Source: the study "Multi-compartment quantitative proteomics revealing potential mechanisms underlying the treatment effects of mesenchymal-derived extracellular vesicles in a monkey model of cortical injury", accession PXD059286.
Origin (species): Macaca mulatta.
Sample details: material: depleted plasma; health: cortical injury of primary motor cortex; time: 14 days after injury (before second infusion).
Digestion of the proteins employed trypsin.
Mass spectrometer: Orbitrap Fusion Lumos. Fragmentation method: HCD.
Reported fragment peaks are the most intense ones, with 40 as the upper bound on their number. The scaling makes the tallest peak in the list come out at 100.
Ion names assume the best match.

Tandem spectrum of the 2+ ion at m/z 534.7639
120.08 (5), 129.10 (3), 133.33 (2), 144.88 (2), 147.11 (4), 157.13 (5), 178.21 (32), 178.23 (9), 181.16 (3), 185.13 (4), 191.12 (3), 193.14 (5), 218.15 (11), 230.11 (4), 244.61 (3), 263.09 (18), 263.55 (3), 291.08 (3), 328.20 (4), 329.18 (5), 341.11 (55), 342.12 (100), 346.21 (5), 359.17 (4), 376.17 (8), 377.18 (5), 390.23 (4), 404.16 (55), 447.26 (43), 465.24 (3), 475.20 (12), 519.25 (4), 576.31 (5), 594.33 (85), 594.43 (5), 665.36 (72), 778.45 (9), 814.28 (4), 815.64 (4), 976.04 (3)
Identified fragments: 147.11 [y1 +K] | 218.15 [y2 +A] | 346.21 [y3 +Q] | 447.26 [y4 +T] | 594.33 [y5 +F] | 665.36 [y6 +A] | 778.45 [y7 +L] | 291.08 [b2 +C[Pyro-carbamidomethyl]F] | 404.16 [b3 +L] | 475.20 [b4 +A] | 129.10 [y1-H2O] | 328.20 [y3-H2O] | 329.18 [y3-NH3] | 576.31 [y5-H2O] | 263.09 [a2] | 376.17 [a3] | 157.13 [internal LA-CO] | 185.13 [internal LA] | 230.11 [internal TQ] | 120.08 [imm. F]
Proposed sequence: C[Pyro-carbamidomethyl]FLAFTQAK (prob. 75%); anything else (prob. 25%)